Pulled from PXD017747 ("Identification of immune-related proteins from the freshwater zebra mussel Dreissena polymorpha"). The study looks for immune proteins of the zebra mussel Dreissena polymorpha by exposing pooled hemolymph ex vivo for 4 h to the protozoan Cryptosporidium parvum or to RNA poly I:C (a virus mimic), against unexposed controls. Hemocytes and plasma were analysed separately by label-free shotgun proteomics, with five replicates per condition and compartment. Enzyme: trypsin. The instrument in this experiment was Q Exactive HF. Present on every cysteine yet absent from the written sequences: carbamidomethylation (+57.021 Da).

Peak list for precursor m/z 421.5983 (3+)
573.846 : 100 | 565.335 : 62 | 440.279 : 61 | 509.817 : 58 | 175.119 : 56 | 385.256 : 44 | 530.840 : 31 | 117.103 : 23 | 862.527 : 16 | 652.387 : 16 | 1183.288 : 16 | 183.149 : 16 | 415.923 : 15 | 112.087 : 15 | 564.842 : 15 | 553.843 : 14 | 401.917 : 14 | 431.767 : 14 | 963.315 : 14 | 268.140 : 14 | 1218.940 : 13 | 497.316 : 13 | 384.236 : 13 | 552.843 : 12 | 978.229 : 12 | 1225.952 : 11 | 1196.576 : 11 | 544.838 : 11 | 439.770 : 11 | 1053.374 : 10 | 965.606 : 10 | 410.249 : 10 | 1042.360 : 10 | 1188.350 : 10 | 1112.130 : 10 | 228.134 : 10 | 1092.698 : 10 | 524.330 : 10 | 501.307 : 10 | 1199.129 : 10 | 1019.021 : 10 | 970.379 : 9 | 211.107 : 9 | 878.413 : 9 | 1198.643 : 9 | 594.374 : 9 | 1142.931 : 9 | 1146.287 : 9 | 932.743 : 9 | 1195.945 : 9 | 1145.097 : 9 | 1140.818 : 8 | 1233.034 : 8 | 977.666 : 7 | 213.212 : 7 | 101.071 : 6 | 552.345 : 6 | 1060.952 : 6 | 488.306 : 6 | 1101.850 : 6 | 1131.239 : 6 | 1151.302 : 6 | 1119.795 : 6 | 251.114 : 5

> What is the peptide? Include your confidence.
1. VQRPIQRPIR 0.99

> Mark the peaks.
m/z 101.071: imm Q
m/z 112.087: imm R-NH3
m/z 175.119: y1
m/z 211.107: b2-NH3
m/z 228.134: b2
m/z 384.236: b3
m/z 385.256: y3
m/z 415.923: precursor-NH3 3+
m/z 431.767: y7-NH3 2+
m/z 439.770: b7 2+
m/z 440.279: y7 2+
m/z 509.817: y8-NH3 2+
m/z 524.330: y4-NH3
m/z 544.838: b9 2+
m/z 573.846: y9-NH3 2+
m/z 594.374: b5
m/z 652.387: y5-NH3
m/z 862.527: y7-NH3

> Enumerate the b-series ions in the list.
b2, b3, b5, b7 and b9.